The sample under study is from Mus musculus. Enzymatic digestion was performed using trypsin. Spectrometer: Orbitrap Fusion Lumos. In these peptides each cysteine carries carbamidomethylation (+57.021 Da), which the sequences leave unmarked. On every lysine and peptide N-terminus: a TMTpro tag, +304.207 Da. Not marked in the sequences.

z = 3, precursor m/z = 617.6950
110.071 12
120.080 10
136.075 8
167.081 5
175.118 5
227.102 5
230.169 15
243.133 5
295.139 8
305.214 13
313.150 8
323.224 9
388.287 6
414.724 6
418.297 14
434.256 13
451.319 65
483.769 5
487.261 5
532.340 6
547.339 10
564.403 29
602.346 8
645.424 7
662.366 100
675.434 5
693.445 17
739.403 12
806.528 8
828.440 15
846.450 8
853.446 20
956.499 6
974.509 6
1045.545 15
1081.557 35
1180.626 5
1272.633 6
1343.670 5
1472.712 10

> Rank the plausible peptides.
#1 ELDPSQALEIK (99%)

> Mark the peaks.
internal-LE: 243.133
internal-PSQ-H2O: 295.139
tag ion: 305.214
internal-PSQ: 313.150
b1+: 434.256
y1+: 451.319
b2+: 547.339
y2+: 564.403
b3+: 662.366
y3-H2O+: 675.434
y3+: 693.445
y4+: 806.528
b5-H2O+: 828.440
b5+: 846.450
b6-H2O+: 956.499
b6+: 974.509
b7+: 1045.545

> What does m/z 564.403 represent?
The identity of the m/z 564.403 peak is y2+: the last 2 residues (IK), charge 1+.